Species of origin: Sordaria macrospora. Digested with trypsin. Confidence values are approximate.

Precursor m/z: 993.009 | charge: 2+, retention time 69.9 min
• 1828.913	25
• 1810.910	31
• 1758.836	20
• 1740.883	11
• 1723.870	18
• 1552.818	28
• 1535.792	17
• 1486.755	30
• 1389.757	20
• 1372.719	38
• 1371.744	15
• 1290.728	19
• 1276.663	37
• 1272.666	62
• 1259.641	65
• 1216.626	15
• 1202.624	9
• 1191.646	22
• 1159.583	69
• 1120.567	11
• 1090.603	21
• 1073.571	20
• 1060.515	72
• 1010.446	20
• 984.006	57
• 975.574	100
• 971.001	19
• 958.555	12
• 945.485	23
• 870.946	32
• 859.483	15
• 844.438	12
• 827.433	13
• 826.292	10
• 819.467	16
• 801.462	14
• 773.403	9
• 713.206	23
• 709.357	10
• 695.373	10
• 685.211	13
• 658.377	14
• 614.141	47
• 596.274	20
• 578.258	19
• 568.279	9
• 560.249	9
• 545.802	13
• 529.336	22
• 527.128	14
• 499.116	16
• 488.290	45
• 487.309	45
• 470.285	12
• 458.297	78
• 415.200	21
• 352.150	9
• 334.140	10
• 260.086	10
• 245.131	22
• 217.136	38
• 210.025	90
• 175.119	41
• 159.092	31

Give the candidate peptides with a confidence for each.
MISTYLGEDVFLEGVRR - almost certain

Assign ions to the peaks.
m/z 175.12: y1+
m/z 487.31: y4+
m/z 975.57: y8+
m/z 488.29: y8++
m/z 1090.60: y9+
m/z 545.80: y9++
m/z 1276.66: y11+
m/z 1389.76: y12+
m/z 695.37: y12++
m/z 1552.82: y13+
m/z 827.43: y14++
m/z 1740.88: y15+
m/z 870.95: y15++
m/z 245.13: b2+
m/z 596.27: b5+
m/z 709.36: b6+
m/z 1010.45: b9+
m/z 1810.91: b16+
m/z 470.29: y4-NH3+
m/z 859.48: y7-NH3+
m/z 958.56: y8-NH3+
m/z 1073.57: y9-NH3+
m/z 1202.62: y10-NH3+
m/z 1259.64: y11-NH3+
m/z 1371.74: y12-H2O+
m/z 1372.72: y12-NH3+
m/z 1535.79: y13-NH3+
m/z 1723.87: y15-NH3+
m/z 415.20: b4-H2O+
m/z 578.26: b5-H2O+
m/z 217.14: a2+
m/z 568.28: a5+
m/z 984.01: precursor-H2O++
m/z 334.14: internal-STY-H2O
m/z 352.15: internal-STY